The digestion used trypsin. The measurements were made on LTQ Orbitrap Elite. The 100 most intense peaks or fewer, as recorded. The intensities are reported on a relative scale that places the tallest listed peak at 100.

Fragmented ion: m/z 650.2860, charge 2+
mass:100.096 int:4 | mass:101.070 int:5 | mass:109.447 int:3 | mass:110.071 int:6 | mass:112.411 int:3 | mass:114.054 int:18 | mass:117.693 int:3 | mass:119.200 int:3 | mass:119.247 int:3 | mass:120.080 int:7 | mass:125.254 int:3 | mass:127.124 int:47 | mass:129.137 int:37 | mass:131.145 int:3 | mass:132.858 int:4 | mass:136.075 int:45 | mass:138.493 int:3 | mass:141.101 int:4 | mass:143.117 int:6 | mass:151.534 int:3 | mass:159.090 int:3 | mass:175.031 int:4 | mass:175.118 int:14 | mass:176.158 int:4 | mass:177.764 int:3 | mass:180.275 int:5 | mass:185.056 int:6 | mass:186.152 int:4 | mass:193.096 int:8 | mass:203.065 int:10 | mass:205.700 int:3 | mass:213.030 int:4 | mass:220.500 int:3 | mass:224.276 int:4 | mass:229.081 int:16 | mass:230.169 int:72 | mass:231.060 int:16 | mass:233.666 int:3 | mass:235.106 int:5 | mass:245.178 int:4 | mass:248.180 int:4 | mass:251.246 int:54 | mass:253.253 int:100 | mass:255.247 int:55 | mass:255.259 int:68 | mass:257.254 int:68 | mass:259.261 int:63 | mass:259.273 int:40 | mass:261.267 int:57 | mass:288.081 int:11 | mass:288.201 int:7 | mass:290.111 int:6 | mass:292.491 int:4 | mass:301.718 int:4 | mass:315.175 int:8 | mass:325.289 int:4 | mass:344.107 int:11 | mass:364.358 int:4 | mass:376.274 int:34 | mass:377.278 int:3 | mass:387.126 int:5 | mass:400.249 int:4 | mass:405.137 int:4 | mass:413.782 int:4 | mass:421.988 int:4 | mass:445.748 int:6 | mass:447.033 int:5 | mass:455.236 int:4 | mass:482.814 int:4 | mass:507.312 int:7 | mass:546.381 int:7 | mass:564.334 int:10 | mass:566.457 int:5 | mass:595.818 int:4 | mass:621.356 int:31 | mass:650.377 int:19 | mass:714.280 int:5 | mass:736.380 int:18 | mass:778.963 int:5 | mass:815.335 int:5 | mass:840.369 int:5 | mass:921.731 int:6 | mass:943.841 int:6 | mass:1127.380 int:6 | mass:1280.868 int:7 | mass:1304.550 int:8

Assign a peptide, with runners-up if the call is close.
#1 (+42.01)-ADDGYDGGMK(+229.16), probability 99%

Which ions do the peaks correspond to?
376.274 y1, 507.312 y2, 564.334 y3, 621.356 y4, 736.380 y5, 114.054 b1, 229.081 b2, 344.107 b3, 136.075 imm Y, 230.169 cleaved tag, 127.124 reporter ion, 129.137 reporter ion, 131.145 reporter ion, 377.278 y1 isotope

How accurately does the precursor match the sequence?
The error is -5.9 ppm relative to the theoretical m/z of 650.2899.

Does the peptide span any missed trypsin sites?
No missed cleavages.